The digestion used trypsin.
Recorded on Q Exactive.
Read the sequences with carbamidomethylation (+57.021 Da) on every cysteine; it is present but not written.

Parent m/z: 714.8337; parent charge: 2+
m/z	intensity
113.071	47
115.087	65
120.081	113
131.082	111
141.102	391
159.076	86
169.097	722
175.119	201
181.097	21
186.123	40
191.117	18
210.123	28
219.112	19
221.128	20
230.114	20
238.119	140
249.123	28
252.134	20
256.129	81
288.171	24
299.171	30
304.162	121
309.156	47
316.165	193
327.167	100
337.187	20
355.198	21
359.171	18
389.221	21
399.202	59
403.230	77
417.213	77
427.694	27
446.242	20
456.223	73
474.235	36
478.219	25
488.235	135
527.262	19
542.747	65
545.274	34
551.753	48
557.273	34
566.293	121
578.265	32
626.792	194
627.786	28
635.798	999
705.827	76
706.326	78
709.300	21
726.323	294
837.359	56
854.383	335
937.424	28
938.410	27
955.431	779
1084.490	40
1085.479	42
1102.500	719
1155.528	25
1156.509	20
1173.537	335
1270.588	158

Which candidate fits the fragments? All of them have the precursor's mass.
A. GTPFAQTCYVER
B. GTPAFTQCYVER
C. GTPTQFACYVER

B: GTPAFTQCYVER.

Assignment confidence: high, 99%
Fragment annotation:
m/z 120.08: immonium F
m/z 131.08: a2
m/z 141.10: PA-CO internal
m/z 159.08: b2
m/z 169.10: PA internal
m/z 175.12: y1
m/z 191.12: AF-CO internal
m/z 219.11: AF internal
m/z 221.13: FT-CO internal
m/z 230.11: TQ internal
m/z 238.12: b3-H2O
m/z 249.12: FT internal
m/z 256.13: b3
m/z 299.17: a4
m/z 304.16: y2
m/z 309.16: b4-H2O
m/z 316.17: PAF internal
m/z 327.17: b4
m/z 403.23: y3
m/z 417.21: TPAF internal
m/z 427.69: y6^2+
m/z 446.24: a5
m/z 456.22: b5-H2O
m/z 474.24: b5
m/z 478.22: y7^2+
m/z 542.75: y8-H2O^2+
m/z 545.27: PAFTQ internal
m/z 551.75: y8^2+
m/z 557.27: b6-H2O
m/z 566.29: y4
m/z 578.27: y9-H2O^2+
m/z 626.79: y10-H2O^2+
m/z 635.80: y10^2+
m/z 705.83: parent-H2O^2+
m/z 706.33: parent-NH3^2+
m/z 709.30: y5-NH3
m/z 726.32: y5
m/z 837.36: y6-NH3
m/z 854.38: y6
m/z 937.42: y7-H2O
m/z 938.41: y7-NH3
m/z 955.43: y7
m/z 1084.49: y8-H2O
m/z 1085.48: y8-NH3
m/z 1102.50: y8
m/z 1155.53: y9-H2O
m/z 1156.51: y9-NH3
m/z 1173.54: y9
m/z 1270.59: y10